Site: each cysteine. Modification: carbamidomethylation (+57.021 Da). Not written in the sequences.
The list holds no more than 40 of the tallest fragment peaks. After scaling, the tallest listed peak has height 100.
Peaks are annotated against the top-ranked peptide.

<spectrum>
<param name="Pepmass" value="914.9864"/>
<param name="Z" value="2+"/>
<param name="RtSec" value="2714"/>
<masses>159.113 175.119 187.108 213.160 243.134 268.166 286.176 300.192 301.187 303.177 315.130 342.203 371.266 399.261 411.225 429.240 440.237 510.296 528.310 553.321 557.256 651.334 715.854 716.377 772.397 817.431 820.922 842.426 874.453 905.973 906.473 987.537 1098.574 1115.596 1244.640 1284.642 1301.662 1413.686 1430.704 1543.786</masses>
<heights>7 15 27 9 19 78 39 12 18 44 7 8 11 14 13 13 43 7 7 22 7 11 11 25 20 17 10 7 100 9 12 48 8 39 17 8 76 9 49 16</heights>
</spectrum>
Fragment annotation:
y1+: 175.119
y3+: 303.177
y4+: 440.237
y5+: 553.321
y7+: 817.431
y8+: 874.453
y9+: 987.537
y10+: 1115.596
y11+: 1244.640
y12+: 1301.662
y12++: 651.334
y13+: 1430.704
y13++: 715.854
y14+: 1543.786
y14++: 772.397
b2+: 187.108
b3+: 286.176
b4+: 399.261
b8+: 842.426
y10-NH3+: 1098.574
y12-NH3+: 1284.642
y13-NH3+: 1413.686
b3-H2O+: 268.166
b5-H2O+: 510.296
a2+: 159.113
a4+: 371.266
precursor-H2O++: 905.973
precursor-NH3++: 906.473
int(VL): 213.160
int(LE): 243.134
int(SVL): 300.192
int(GEQ): 315.130
int(VLE): 342.203
int(SVLE): 429.240
Possible peptides:
1. VSVLEGEQLGTYLHGAR - almost certain
Formula: C80H129N23O26 | Precursor error: +5.6 ppm | Bonds covered: 13 of 16 | Species: Photorhabdus laumondii | Measured neutral mass: 1827.958 Da

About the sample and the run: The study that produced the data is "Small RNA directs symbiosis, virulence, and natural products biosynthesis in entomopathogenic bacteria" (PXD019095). Material from Photorhabdus laumondii was analysed. The study examines how the Hfq-dependent small RNA ArcZ controls specialized metabolite production in entomopathogenic bacteria by base-pairing with the mRNA of the repressor HexA. Label-free proteomics of bacterial cell pellets was used alongside transcriptomics to describe the regulon. The proteins underwent trypsin digestion. What were the spectra measured on? Q Exactive.